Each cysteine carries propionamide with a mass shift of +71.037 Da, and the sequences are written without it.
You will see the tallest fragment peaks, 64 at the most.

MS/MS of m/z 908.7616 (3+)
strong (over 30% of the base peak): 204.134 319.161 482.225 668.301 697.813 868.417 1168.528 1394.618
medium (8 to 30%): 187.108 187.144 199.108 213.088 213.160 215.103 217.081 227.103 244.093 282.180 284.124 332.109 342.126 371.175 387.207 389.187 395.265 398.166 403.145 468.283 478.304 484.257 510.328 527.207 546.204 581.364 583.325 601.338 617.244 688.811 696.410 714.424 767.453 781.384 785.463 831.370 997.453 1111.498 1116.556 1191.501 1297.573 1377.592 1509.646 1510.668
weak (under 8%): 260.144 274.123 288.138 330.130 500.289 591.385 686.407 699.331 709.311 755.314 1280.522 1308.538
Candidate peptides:
1. LVCLTLATDDVDPEGNESIWYDGK - 99%
Modified residues: only the fixed ones
Monoisotopic mass: 2723.2636 Da
Precursor mass error: -0.2 ppm
Share of listed intensity explained: 85%
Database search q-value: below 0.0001
Taxon: Bos taurus
Neutral mass: 2723.263 Da
Residues whose order the peaks leave open: L1-V2, T8-D10, G23-K24
Fragment assignments: {"204.134": "y2", "319.161": "y3", "482.225": "y4", "668.301": "y5", "781.384": "y6", "868.417": "y7", "997.453": "y8", "1111.498": "y9", "1168.528": "y10", "1297.573": "y11", "1394.618": "y12", "697.813": "y12 2+", "1509.646": "y13", "755.314": "y13 2+", "213.160": "b2", "387.207": "b3", "500.289": "b4", "601.338": "b5", "714.424": "b6", "785.463": "b7", "1116.556": "b10", "187.108": "y2-NH3", "1280.522": "y11-NH3", "1377.592": "y12-NH3", "688.811": "y12-H2O 2+", "583.325": "b5-H2O", "696.410": "b6-H2O", "767.453": "b7-H2O", "199.108": "internal PE-CO", "213.088": "internal DP", "215.103": "internal DV", "217.081": "internal TD", "227.103": "internal PE", "244.093": "internal NE", "260.144": "internal CL-CO", "274.123": "internal VC", "284.124": "internal PEG", "288.138": "internal CL", "330.130": "internal DDV", "332.109": "internal TDD", "342.126": "internal DPE", "371.175": "internal CLT-H2O", "389.187": "internal CLT", "398.166": "internal PEGN", "403.145": "internal ATDD", "527.207": "internal PEGNE"}

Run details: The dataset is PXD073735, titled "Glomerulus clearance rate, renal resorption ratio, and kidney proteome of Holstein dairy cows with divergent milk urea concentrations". Source species: Bos taurus. Sample conditions: strain: German Holstein; material: kidney cortex and medulla; medium: total mixed ration, 15% crude protein. enzyme=trypsin. The spectra were recorded on Q Exactive HF.